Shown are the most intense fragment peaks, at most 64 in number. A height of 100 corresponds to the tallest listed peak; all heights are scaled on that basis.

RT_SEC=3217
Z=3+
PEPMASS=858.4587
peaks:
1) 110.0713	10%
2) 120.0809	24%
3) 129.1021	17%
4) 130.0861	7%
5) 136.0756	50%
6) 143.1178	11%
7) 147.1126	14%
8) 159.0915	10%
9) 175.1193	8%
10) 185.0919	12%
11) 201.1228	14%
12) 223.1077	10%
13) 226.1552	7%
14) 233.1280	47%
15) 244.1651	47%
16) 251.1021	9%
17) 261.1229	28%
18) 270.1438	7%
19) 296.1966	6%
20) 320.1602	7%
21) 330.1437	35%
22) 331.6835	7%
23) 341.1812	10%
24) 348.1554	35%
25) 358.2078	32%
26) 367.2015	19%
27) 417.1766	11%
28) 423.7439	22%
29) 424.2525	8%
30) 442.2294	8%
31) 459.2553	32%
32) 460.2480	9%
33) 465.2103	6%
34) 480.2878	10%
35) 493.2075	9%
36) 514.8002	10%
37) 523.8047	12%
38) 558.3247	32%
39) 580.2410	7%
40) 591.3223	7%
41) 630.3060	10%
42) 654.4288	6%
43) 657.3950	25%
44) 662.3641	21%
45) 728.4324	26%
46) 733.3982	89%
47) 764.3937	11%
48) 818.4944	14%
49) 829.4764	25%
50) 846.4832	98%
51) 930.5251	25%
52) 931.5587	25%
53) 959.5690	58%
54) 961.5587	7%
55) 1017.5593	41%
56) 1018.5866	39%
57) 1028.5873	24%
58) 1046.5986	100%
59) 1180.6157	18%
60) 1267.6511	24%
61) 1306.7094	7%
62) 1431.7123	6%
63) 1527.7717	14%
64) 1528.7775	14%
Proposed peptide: (+57.02)-RYTIAALLSPYSYSTTAVVTNPK
Certainty: 0.65
Fragment annotation: y1-H2O = 129.1021 | y1-NH3 = 130.0861 | imm Y = 136.0756 | y1 = 147.1126 | int SP = 185.0919 | int LS = 201.1228 | int YS-CO = 223.1077 | y2-H2O = 226.1552 | int PY-CO = 233.1280 | y2 = 244.1651 | int YS = 251.1021 | int PY = 261.1229 | int SPY-H2O = 330.1437 | b5²⁺ = 331.6835 | y3-NH3 = 341.1812 | int SPY = 348.1554 | y3 = 358.2078 | b6²⁺ = 367.2015 | b7²⁺ = 423.7439 | y4-NH3 = 442.2294 | y4 = 459.2553 | b8²⁺ = 480.2878 | b9-H2O²⁺ = 514.8002 | b9²⁺ = 523.8047 | y5 = 558.3247 | b4 = 591.3223 | y6 = 657.3950 | b5 = 662.3641 | y7 = 728.4324 | b6 = 733.3982 | y14²⁺ = 764.3937 | y8 = 829.4764 | b7 = 846.4832 | y9 = 930.5251 | b8 = 959.5690 | y10 = 1017.5593 | b9-H2O = 1028.5873 | b9 = 1046.5986 | y11 = 1180.6157 | y12 = 1267.6511 | b11 = 1306.7094 | y14 = 1527.7717 | y14 M+1 = 1528.7775

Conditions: Digestion of the proteins employed trypsin. These spectra were measured on Q Exactive HF-X.